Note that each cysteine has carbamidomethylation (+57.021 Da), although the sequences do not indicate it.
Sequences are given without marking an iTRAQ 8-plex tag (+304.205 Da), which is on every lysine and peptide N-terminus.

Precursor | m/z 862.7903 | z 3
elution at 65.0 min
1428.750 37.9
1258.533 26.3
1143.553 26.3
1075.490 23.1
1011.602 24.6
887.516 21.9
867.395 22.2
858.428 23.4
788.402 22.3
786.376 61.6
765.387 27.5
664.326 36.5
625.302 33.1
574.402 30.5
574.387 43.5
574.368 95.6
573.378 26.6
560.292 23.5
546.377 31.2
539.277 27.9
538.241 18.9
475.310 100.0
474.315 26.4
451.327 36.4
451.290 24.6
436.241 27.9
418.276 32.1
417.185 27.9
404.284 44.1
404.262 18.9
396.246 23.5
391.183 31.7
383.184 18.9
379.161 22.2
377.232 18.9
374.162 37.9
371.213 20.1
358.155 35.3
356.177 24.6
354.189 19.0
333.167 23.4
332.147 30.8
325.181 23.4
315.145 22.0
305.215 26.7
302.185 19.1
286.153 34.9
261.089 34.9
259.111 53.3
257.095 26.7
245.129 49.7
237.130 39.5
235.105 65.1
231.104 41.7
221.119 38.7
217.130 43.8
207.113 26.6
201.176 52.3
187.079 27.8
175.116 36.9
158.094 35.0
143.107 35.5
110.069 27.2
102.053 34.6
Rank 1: VAVPFSPAVGVDFELESFSER, 90%
Mods: only the fixed ones
Theoretical neutral mass: 2585.3320 Da
Share of listed intensity explained: 21%
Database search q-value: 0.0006
Species: Rattus norvegicus
Observed mass: 2585.349 Da
Residues whose order the peaks leave open: P4-D12, F13-E16, S17-E20
Interpreted peaks: 158.094 y1-NH3, 175.116 y1, 286.153 y2-H2O, 305.215 cleaved tag, 374.162 y3-NH3, 404.284 b1, 475.310 b2, 574.387 b3, 625.302 y5, 887.516 b6-H2O, 1143.553 y9

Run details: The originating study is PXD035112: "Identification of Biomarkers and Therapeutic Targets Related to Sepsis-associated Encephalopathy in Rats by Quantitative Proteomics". Sampled organism(s): Rattus norvegicus. Conditions of this sample: strain: Sprague-Dawley; material: whole brain tissue; time: 24 h after surgery; mixed groups: cecal ligation and puncture sepsis and sham surgery. Peptides were generated by digestion with trypsin. The data come from TripleTOF 5600.